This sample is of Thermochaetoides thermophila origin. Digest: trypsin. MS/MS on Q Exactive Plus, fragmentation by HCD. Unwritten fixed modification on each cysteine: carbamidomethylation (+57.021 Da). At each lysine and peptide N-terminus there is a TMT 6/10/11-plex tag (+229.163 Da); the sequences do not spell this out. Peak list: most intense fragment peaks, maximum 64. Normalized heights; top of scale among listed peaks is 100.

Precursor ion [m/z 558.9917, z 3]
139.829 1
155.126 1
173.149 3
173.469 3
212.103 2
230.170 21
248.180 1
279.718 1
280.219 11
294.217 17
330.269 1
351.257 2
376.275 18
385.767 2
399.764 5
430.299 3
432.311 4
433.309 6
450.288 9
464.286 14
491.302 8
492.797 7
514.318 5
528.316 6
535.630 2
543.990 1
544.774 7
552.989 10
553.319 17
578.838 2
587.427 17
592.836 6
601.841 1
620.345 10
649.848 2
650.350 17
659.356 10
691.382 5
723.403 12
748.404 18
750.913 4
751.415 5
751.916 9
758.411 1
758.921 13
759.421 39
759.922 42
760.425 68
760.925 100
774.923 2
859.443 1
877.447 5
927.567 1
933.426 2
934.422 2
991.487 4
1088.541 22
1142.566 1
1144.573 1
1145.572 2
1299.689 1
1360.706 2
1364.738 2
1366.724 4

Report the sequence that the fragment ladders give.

The neutral mass is 1673.953 Da for the 3+ precursor at m/z 558.9917.

y series from the C-terminal end, starting value H2O + H+ (19.018):
y1 376.275: +357.257 = K(+229.16)
y2 491.302: +115.027 = D
y3 620.345: +129.043 = E
y4 691.382: +71.037 = A
y5 748.404: +57.022 = G
y6 877.447: +129.043 = E
y7 991.487: +114.040 = N
y8 1088.541: +97.054 = P
From: last y ion; to: whole peptide (MH+); difference: 586.42 = K(+229.16) with the terminal +229.16

b ladder, read from the N-terminal end, beginning with a proton (1.007):
b1 587.427: +586.420 = K(+229.16) with the terminal +229.16
b? 927.567: +340.140 = residues not identified by this step
b? 1299.689: +372.122 = residues not identified by this step
The gap from the last b ion to the whole peptide (MH+, less water) is 357.26, which corresponds to K(+229.16)

The spectrum matches KPNEGAEDK, whose calculated mass is 1673.956 Da.

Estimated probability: 0.99
Labelled peaks:
376.275	y1
491.302	y2
620.345	y3
691.382	y4
748.404	y5
877.447	y6
991.487	y7
1088.541	y8
544.774	y8^2
587.427	b1
294.217	b1^2
399.764	b3^2
927.567	b4
464.286	b4^2
492.797	b5^2
528.316	b6^2
592.836	b7^2
1299.689	b8
650.350	b8^2
552.989	prec-H2O^3
553.319	prec-NH3^3
230.170	cleaved tag